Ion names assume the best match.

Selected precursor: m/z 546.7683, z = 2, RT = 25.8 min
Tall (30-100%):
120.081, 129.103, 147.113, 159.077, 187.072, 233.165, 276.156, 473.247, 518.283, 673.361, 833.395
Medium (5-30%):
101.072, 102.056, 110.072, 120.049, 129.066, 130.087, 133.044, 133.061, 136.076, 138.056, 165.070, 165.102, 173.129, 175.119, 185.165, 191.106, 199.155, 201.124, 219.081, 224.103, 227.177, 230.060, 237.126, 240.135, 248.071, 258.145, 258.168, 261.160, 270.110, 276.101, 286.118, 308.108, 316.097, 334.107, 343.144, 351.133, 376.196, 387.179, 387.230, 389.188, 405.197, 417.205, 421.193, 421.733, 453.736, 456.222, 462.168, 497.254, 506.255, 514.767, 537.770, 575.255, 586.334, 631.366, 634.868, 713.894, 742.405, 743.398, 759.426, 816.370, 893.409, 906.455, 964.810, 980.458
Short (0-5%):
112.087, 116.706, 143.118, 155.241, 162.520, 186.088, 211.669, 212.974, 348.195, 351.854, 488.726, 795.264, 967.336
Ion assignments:
147.113,y1 +K
276.156,y2 +E
405.197,y3 +E
518.283,y4 +L
631.366,y5 +I
759.426,y6 +Q
906.455,y7 +M[Oxidation]
453.736,y7^2
187.072,b2 +DA
334.107,b3 +M[Oxidation]
462.168,b4 +Q
575.255,b5 +I
129.103,y1-H2O
130.087,y1-NH3
258.145,y2-H2O
742.405,y6-NH3
421.733,y7-CH4SO^2
270.110,b3-CH4SO
316.097,b3-H2O
159.077,a2
514.767,parent-CH4SO^2
389.188,int. M[Oxidation]QI
101.072,imm. Q
102.056,imm. E
Potential peptides: {"DAM[Oxidation]QILEEK": "99%"}
Mods: oxidation on M3; Precursor mass error: +4.7 ppm; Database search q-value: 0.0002; Precursor neutral mass: 1091.522 Da

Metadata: Digestion: trypsin. Fragmentation was carried out by HCD, with Q Exactive HF as the instrument.